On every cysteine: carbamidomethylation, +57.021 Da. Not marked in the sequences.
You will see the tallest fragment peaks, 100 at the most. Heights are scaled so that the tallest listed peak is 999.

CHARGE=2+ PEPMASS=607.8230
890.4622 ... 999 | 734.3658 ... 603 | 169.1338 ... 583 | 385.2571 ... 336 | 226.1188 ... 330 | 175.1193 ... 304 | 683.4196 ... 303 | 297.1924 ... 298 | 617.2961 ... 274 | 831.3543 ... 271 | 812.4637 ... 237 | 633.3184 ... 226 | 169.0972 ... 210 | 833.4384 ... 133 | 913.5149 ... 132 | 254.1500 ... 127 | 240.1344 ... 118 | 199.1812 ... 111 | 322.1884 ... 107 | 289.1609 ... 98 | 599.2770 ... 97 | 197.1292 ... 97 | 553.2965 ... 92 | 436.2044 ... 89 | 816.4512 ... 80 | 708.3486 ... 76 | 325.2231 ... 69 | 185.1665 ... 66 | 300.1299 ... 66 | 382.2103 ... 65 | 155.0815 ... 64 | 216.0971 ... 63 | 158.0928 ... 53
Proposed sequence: AGPVGVTVETER, 0.99
Mass error: +1.0 ppm | Explained intensity: 53% | Bond coverage: 6 of 11 | From protein: Uncharacterized protein (THAPSDRAFT_25918, B8BQH4) | Position in protein: 32-43 | Order not shown by the fragments: A1-P3, V8-E11
Peak labels: 155.0815 (int GP) | 158.0928 (y1-NH3+) | 169.1338 (int PV-CO) | 175.1193 (y1+) | 197.1292 (int PV) | 226.1188 (b3+) | 254.1500 (int GPV) | 382.2103 (b5+) | 633.3184 (y5+) | 734.3658 (y6+) | 833.4384 (y7+) | 890.4622 (y8+)

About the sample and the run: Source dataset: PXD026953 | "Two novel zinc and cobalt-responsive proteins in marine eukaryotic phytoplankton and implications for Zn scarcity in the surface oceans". Sample conditions: organism: Thalassiosira pseudonana; strain: CCMP1335; material: whole cells; treatment: cobalt added (no zinc); time: log phase; medium: EDTA-buffered trace metal seawater medium. The peptides come from proteins digested with trypsin. Which instrument? Q Exactive.